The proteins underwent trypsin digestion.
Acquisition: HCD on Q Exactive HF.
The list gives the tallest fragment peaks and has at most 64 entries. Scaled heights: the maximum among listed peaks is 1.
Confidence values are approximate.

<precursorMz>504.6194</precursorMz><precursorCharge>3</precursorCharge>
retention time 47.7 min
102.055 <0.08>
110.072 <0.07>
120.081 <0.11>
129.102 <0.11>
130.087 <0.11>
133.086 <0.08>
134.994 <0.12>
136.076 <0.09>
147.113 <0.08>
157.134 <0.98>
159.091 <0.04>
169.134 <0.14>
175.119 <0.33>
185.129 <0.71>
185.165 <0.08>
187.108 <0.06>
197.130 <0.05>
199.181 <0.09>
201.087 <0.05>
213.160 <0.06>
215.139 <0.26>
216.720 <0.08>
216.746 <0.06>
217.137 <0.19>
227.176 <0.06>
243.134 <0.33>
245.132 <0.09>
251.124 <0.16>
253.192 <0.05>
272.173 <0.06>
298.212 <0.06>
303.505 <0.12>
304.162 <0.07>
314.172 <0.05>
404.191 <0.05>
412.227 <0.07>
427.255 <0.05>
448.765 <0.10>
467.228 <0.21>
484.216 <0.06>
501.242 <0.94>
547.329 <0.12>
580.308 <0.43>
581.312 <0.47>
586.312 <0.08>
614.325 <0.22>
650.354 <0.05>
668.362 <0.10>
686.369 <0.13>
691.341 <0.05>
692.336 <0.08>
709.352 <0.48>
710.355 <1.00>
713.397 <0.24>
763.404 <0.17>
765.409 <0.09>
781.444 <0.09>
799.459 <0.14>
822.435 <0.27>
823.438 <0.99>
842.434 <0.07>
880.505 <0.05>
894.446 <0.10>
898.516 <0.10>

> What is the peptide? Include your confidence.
{"EKVDTLIVIPNDR": "almost certain"}

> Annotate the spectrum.
a1+ at 102.055, y1+ at 175.119, y4++ at 251.124, y3+ at 404.191, y4-NH3+ at 484.216, y4+ at 501.242, y5+ at 614.325, b6-H2O+ at 668.362, b6+ at 686.369, y6+ at 713.397, b7-H2O+ at 781.444, b7+ at 799.459, b8-H2O+ at 880.505, b8+ at 898.516

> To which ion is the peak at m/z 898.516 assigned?
The peak at m/z 898.516 belongs to b8+, i.e. the first 8 residues (EKVDTLIV), charge 1+.

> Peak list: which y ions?
y1, y3, y4, y5 and y6.